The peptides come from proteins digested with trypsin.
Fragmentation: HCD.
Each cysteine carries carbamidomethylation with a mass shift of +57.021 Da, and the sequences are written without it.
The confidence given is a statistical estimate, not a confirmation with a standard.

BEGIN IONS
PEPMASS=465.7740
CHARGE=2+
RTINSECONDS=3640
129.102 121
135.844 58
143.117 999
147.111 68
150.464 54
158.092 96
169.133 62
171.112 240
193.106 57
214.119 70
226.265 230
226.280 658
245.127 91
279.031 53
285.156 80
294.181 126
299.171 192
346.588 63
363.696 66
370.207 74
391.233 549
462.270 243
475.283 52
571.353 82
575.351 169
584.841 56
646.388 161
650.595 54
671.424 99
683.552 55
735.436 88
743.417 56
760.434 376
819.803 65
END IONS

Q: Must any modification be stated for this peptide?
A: No reportable modification.

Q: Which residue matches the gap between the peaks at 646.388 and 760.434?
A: It works out to 114.046, which fits asparagine (N) (residue mass 114.043).

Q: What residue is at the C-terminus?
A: Lysine [K].

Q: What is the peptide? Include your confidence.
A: AVNALAPFK, very strong

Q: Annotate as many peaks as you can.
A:
147.111: y(1)
294.181: y(2)
391.233: y(3)
462.270: y(4)
575.351: y(5)
646.388: y(6)
760.434: y(7)
171.112: b(2)
285.156: b(3)
129.102: y(1)-H2O
743.417: y(7)-NH3
143.117: a(2)
214.119: VN internal
245.127: PF internal
299.171: NAL internal
370.207: NALA internal

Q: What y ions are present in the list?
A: y1, y2, y3, y4, y5, y6 and y7.